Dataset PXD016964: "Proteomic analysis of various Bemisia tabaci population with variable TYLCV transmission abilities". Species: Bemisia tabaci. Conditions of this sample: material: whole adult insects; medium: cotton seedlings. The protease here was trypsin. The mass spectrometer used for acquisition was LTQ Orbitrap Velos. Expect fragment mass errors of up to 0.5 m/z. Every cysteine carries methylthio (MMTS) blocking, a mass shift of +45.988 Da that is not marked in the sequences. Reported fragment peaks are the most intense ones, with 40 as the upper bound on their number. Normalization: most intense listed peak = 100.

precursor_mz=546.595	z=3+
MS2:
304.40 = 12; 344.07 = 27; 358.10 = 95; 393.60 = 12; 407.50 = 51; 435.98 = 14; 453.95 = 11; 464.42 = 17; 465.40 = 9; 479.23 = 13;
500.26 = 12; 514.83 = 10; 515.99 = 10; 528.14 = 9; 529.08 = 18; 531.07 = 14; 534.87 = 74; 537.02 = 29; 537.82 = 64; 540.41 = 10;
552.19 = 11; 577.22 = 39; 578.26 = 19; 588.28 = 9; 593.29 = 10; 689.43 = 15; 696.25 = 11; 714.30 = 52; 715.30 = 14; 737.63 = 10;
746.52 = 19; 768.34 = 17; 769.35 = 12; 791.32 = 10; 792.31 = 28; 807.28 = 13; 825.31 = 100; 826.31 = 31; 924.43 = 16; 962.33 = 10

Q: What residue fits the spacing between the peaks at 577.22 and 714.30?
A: The peaks are 137.08 apart, matching histidine (H) with residue mass 137.06.

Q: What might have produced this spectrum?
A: RFTGDHVGTDSFGNK
Confidence: 99%
Close rivals: none found

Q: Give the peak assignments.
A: b6(2+) (358.10), b7(2+) (407.50), b8(2+) (435.98), b10-18(2+) (534.87), y5 (552.19), b5 (577.22), b5+i (578.26), b13(2+) (689.43), b6-18 (696.25), b6 (714.30), b6+i (715.30), b14(2+) (746.52), y7 (768.34), y8 (825.31), y8+i (826.31), y9 (924.43)